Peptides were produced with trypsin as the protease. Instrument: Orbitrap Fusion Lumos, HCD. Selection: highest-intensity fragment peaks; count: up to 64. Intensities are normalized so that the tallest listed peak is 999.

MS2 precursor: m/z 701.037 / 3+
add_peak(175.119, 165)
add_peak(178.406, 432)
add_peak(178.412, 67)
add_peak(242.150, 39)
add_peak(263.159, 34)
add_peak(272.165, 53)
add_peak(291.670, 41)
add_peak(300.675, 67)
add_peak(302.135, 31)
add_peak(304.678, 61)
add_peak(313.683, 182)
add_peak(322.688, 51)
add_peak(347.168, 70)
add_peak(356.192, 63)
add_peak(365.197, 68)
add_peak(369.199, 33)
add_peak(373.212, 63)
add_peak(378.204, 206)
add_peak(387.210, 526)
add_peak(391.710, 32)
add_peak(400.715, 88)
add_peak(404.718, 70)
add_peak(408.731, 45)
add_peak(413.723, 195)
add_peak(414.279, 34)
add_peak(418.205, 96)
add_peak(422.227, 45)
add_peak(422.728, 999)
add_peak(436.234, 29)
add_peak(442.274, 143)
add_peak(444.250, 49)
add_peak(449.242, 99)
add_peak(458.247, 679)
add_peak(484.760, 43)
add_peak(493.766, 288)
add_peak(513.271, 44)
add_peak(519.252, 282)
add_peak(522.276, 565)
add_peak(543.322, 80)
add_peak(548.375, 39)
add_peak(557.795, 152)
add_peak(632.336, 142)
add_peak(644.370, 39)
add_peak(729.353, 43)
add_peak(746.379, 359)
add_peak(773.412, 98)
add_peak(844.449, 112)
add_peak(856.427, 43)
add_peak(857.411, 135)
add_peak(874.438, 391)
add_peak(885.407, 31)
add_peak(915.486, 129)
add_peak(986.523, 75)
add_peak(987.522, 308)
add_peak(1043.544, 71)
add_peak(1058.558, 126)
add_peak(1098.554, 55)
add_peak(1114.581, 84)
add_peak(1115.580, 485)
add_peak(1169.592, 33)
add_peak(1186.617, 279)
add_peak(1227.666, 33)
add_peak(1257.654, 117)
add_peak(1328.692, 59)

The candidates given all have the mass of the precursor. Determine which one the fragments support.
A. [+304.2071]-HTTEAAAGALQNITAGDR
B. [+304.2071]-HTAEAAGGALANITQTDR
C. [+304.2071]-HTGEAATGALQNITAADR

Answer A: [+304.2071]-HTTEAAAGALQNITAGDR. The b and y ion matches total 31 for A, 5 for B and 8 for C.

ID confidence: 0.99
What each peak is: 175.12 (y1), 242.15 (int. LQ), 263.16 (b2-H2O^2), 272.17 (b2^2), 302.14 (int. TEA), 313.68 (b3-H2O^2), 322.69 (b3^2), 347.17 (y3), 356.19 (int. LQN), 378.20 (b4-H2O^2), 387.21 (b4^2), 413.72 (b5-H2O^2), 414.28 (a1), 418.21 (y4), 422.73 (b5^2), 442.27 (b1), 449.24 (b6-H2O^2), 458.25 (b6^2), 484.76 (b7-H2O^2), 493.77 (b7^2), 513.27 (b8-H2O^2), 519.25 (y5), 522.28 (b8^2), 543.32 (b2), 557.80 (b9^2), 632.34 (y6), 644.37 (b3), 729.35 (y7-NH3), 746.38 (y7), 773.41 (b4), 844.45 (b5), 856.43 (y8-H2O), 857.41 (y8-NH3), 874.44 (y8), 915.49 (b6), 986.52 (b7), 987.52 (y9), 1043.54 (b8), 1058.56 (y10), 1098.55 (y11-NH3), 1114.58 (b9), 1115.58 (y11), 1169.59 (y12-NH3), 1186.62 (y12), 1227.67 (b10), 1257.65 (y13), 1328.69 (y14)